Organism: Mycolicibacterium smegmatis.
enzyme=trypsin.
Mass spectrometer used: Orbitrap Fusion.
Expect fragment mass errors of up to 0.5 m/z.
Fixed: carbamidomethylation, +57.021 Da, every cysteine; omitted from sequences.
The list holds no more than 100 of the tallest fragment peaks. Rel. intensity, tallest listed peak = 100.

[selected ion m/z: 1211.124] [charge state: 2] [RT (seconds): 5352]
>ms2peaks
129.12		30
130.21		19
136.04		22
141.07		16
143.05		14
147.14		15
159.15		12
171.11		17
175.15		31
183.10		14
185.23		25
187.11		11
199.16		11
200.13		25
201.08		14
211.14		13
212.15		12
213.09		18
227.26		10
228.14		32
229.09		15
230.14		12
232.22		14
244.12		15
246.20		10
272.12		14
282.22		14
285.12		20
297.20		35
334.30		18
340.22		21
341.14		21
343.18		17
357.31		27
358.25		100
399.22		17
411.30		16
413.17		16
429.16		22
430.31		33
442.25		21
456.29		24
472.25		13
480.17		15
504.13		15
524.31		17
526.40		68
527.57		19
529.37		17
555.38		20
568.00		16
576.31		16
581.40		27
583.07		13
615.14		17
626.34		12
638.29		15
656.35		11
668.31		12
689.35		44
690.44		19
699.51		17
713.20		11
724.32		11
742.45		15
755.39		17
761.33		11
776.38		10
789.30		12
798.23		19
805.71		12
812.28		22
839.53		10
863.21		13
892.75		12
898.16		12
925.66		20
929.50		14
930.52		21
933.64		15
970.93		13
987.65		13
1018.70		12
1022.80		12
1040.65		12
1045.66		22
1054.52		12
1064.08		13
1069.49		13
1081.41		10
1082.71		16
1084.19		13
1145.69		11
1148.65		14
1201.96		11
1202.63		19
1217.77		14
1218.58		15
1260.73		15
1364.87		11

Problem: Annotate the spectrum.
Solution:
- y1-H2O, 129.12
- imm(Y), 136.04
- a2, 143.05
- y1, 147.14
- b2, 171.11
- y2-NH3, 244.12
- y3-H2O, 340.22
- y3, 358.25
- b4, 399.22
- y4-H2O, 411.30
- y4, 429.16
- b5, 456.29
- y5, 526.40
- y5 M+1, 527.57
- b6, 555.38
- a7, 656.35
- y6, 689.35
- y6 M+1, 690.44
- y13 2+, 699.51
- y8, 930.52
- y11, 1145.69
- y12, 1260.73

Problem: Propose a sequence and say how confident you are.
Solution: AVIDGVEQLVHDGSALQYPAPNK
Certainty: 99%
Other contenders: none in contention

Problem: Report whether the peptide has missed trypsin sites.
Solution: Missed sites: 0.

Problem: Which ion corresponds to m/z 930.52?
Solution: m/z 930.52 is due to y8, that is, the last 8 residues (LQYPAPNK), charge 1+.